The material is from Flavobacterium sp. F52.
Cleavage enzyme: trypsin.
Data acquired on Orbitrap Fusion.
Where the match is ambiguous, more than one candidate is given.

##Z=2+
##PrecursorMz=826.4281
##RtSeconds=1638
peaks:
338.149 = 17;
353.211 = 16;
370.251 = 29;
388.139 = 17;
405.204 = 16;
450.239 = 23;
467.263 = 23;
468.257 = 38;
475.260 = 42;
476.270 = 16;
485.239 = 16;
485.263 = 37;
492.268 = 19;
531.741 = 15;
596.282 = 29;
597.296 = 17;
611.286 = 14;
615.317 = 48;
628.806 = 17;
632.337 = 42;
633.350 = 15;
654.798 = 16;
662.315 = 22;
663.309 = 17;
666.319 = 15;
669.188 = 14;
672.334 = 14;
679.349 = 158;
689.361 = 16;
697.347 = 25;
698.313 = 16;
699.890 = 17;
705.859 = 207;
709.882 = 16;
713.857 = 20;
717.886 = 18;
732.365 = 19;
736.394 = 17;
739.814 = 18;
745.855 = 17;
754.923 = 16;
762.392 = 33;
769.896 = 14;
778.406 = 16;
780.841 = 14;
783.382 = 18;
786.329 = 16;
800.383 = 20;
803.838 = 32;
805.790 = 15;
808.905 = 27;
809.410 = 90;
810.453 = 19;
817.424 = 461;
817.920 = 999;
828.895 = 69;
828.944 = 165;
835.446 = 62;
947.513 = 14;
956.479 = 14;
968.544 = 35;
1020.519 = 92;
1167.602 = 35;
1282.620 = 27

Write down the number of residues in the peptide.
Number of residues: 16.

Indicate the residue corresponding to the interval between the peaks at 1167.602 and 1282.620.
Taking the difference yields 115.018, in agreement with aspartate (D), residue mass 115.027.

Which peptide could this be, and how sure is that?
QLKDFGQGVGFGTAAR [0.99]

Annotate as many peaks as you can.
[(475.260, "y5"), (679.349, "y7"), (778.406, "y8"), (835.446, "y9"), (1020.519, "y11"), (1167.602, "y12"), (1282.620, "y13"), (705.859, "y14++"), (762.392, "y15++"), (370.251, "b3"), (485.263, "b4"), (632.337, "b5"), (689.361, "b6"), (817.424, "b7"), (662.315, "y7-NH3"), (697.347, "y14-NH3++"), (467.263, "b4-H2O"), (615.317, "b5-NH3"), (672.334, "b6-NH3"), (800.383, "b7-NH3"), (956.479, "b9-NH3"), (817.920, "prec-NH3++")]

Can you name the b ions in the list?
b3, b4, b5, b6 and b7.

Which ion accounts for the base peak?
m/z 817.920: prec-NH3++, the whole peptide after loss of ammonia.

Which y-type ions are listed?
y5, y7, y8, y9, y11, y12, y13, y14 and y15.